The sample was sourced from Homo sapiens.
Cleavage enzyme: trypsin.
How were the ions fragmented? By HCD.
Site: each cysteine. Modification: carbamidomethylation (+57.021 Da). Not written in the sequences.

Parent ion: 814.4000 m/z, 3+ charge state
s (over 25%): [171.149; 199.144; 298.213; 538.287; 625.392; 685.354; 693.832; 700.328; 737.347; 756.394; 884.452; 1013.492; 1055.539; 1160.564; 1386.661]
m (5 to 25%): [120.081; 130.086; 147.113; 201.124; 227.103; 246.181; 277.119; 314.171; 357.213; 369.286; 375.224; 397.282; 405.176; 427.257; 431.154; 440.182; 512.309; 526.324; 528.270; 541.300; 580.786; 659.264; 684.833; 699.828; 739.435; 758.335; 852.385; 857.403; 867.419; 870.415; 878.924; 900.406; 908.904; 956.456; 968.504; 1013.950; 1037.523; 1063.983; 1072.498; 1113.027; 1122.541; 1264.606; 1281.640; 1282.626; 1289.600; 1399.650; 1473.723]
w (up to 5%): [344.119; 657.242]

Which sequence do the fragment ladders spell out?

A neutral mass of 2440.178 Da follows from the precursor at m/z 814.4000 with charge 3+.

Beginning at water plus a proton (19.018), read the y ions from the C-terminus:
y1 147.113: +128.095 = K
y2 246.181: +99.068 = V
y3 375.224: +129.043 = E
y4 538.287: +163.063 = Y
y5 685.354: +147.067 = F
y6 756.394: +71.040 = A
y7 884.452: +128.058 = Q
y8 1013.492: +129.040 = E
y9 1160.564: +147.072 = F
y10 1289.600: +129.036 = E
y11 1386.661: +97.061 = P
Delta mass, final y ion to intact peptide (MH+): 1054.52 = an open gap

With a proton (1.007) as the starting point, the b ladder from the N-terminus reads:
b2 199.144: +198.137 = tentatively V + V
b3 298.213: +99.069 = V
b4 397.282: +99.069 = V
b5 512.309: +115.027 = D
b6 625.392: +113.083 = L/I
b7 739.435: +114.043 = N
b9 968.504: +229.069 = possibly D + N
b10 1055.539: +87.035 = S
b12 1281.640: +226.101 = possibly E + P

That gives {198.137}VVDLN{229.069}SPEFEQAFYEVK; these steps do not settle the rest. L is written for L/I.

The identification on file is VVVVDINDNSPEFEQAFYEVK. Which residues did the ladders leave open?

The gap of 198.137 is VV, calculated 198.137.
The gap of 229.069 is DN, calculated 229.070.
The peptide's calculated mass is 2440.180 Da.

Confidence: high, 99%
Peaks accounted for:
immonium F: 120.081
y1-17: 130.086
y1: 147.113
a2: 171.149
b2: 199.144
int. PE: 227.103
y2: 246.181
int. EF: 277.119
b3: 298.213
int. VVD: 314.171
int. NDN: 344.119
y3-18: 357.213
a4: 369.286
y3: 375.224
b4: 397.282
int. FEQ: 405.176
int. VVDI: 427.257
int. NDNS: 431.154
int. FYE: 440.182
b5: 512.309
y4: 538.287
y9^2: 580.786
b6: 625.392
y11-18^2: 684.833
y5: 685.354
y11^2: 693.832
y12^2: 737.347
b7: 739.435
y6: 756.394
y7-17: 867.419
y7: 884.452
y15^2: 908.904
b9: 968.504
y8: 1013.492
y17-18^2: 1013.950
b10-18: 1037.523
b10: 1055.539
y18-17^2: 1063.983
y18^2: 1072.498
y19-18^2: 1113.027
y9: 1160.564
b12-17: 1264.606
b12: 1281.640
y10: 1289.600
y11: 1386.661